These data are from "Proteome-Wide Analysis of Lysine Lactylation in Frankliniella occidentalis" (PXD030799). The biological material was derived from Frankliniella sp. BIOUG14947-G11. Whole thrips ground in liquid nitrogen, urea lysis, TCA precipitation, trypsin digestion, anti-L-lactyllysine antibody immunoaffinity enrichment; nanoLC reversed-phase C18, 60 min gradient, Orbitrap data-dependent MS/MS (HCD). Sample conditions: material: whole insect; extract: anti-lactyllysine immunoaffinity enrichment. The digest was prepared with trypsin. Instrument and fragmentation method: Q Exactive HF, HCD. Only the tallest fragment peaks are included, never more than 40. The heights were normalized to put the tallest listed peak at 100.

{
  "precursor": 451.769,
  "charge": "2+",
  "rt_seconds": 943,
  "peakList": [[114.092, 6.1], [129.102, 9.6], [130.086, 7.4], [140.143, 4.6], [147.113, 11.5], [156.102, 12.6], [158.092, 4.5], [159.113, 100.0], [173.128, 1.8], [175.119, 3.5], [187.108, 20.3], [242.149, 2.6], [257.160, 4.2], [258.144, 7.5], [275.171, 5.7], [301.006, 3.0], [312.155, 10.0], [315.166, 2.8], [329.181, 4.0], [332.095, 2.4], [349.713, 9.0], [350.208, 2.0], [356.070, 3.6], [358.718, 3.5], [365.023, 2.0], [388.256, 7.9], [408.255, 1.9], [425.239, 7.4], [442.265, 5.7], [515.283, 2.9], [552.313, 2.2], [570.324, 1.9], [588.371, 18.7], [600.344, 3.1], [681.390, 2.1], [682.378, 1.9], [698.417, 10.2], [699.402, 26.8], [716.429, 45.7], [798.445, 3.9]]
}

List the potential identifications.
1. SVQK(+72.02)LQK (strong, 90%)

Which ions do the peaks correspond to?
y1-H2O 129.10
y1-NH3 130.09
y1 147.11
a2 159.11
b2 187.11
LQ internal 242.15
y2-H2O 257.16
b4²⁺ 258.14
y2 275.17
b3 315.17
QK(+72.02) internal 329.18
y5-NH3²⁺ 350.21
y5²⁺ 358.72
y3 388.26
y6²⁺ 408.26
QK(+72.02)L internal 442.27
b4 515.28
QK(+72.02)LQ internal 570.32
y4 588.37
y5-NH3 699.40
y5 716.43

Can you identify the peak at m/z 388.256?
Peak at m/z 388.256, assigned y3: the last 3 residues (LQK), charge 1+.

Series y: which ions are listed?
y1, y2, y3, y4, y5 and y6.

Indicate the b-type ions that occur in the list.
b2, b3 and b4.

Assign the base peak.
m/z 159.113 is identified as a2, representing the first 2 residues (SV), charge 1+, minus CO.